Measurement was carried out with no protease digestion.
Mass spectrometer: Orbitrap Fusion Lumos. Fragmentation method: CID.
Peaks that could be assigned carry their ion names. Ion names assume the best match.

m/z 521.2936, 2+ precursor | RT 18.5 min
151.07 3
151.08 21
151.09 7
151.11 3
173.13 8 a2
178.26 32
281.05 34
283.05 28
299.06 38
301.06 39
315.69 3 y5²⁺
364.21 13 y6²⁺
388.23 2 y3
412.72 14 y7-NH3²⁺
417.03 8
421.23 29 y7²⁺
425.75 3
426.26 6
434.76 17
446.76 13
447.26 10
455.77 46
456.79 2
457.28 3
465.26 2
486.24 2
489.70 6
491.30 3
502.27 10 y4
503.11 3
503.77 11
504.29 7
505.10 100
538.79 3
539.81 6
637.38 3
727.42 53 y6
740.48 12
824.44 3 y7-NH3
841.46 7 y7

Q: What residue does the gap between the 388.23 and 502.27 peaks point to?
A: The residue matching the gap of 114.04 is asparagine (N), residue mass 114.04.

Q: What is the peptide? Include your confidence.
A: SLNPKNVNR (99%)

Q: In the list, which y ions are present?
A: y3, y4, y5, y6 and y7.

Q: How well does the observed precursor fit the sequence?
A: A theoretical m/z of 521.2936 puts the error at 0.0 ppm.

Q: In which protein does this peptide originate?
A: Protein RRP5 homolog (PDCD11, Q14690), residues 169 to 177.

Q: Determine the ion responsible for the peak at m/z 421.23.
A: m/z 421.23: y7²⁺, the last 7 residues (NPKNVNR), charge 2+.